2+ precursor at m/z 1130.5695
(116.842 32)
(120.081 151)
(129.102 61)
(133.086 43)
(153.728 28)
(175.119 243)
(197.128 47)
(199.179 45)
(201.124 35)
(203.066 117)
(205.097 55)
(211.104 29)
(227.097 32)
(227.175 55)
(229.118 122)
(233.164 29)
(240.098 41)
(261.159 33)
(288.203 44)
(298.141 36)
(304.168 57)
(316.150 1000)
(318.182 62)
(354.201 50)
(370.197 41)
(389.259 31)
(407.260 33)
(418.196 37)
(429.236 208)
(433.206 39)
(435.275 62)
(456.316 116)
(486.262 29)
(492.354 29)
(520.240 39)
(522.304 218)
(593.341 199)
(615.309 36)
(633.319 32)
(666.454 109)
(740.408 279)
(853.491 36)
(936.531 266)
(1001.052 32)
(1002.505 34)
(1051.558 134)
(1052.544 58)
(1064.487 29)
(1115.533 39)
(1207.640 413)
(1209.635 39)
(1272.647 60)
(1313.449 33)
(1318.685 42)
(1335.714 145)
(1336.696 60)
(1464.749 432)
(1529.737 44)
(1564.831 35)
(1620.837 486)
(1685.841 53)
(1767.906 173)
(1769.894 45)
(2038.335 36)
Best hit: SDLLFGVEQGVDM[+15.9949]IFASFIR
Confidence: 0.99
Next best: none found
PTMs: oxidation on M13
Calculated monoisotopic mass: 2259.1246 Da
Error: -0.0 ppm
Backbone bonds with an ion: 11 of 19
Measured neutral mass: 2259.124 Da
Peaks accounted for: 316.150: b3 | 1620.837: y15-CH4SO | 1464.749: y13-CH4SO | 1207.640: y11-CH4SO | 740.408: y6 | 936.531: y8-CH4SO | 175.119: y1 | 522.304: y4 | 429.236: b4 | 593.341: y5 | 1767.906: y16-CH4SO | 120.081: imm. F | 1335.714: y12-CH4SO | 1051.558: y9-CH4SO | 203.066: b2 | 318.182: internal LFG | 435.275: y3 | 304.168: internal FGV | 288.203: y2 | 433.206: internal FGVE | 298.141: b3-H2O | 615.309: b6-H2O | 853.491: y7 | 633.319: b6

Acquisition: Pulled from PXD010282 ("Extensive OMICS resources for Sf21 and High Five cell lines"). The study covers Spodoptera frugiperda and Trichoplusia ni. Recorded for this sample: strain: Sf21; material: cells; extract: tryptic peptides, high pH reversed-phase prefractionated; method: MaxQuant Andromeda peak list, HCD FTMS. The digesting enzyme was trypsin. Fragment peaks have been charge-reduced to 1+ wherever their charge could be determined.